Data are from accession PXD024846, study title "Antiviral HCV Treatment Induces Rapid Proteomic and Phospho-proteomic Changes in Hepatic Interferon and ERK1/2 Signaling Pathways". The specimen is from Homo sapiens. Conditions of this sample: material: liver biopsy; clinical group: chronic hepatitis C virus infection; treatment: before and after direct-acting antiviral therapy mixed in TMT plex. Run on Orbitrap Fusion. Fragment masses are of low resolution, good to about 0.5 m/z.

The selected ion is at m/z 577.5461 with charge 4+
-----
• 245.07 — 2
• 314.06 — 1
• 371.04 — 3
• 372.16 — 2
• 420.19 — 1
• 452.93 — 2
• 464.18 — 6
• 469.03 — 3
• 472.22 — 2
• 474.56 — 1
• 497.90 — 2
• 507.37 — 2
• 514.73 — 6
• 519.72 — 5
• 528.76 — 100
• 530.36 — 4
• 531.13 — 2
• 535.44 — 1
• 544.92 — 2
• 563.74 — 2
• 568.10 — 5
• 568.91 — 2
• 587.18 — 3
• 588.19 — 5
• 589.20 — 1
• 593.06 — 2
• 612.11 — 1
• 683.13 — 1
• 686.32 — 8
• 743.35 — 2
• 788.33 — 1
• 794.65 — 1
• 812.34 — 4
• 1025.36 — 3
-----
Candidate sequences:
- [TMT6plex]-HK[TMT6plex]S[Phospho]HDNVYSLGGLEGR, weak, 50%
- [TMT6plex]-HK[TMT6plex]SHDNVYS[Phospho]LGGLEGR, weak, 45%
Species: Homo sapiens
Labelled peaks, taking the likeliest candidate:
588.19	y6
528.76	y14+++
514.73	b4++
507.37	b8+++
743.35	y14-H3PO4++
589.20	y6 13C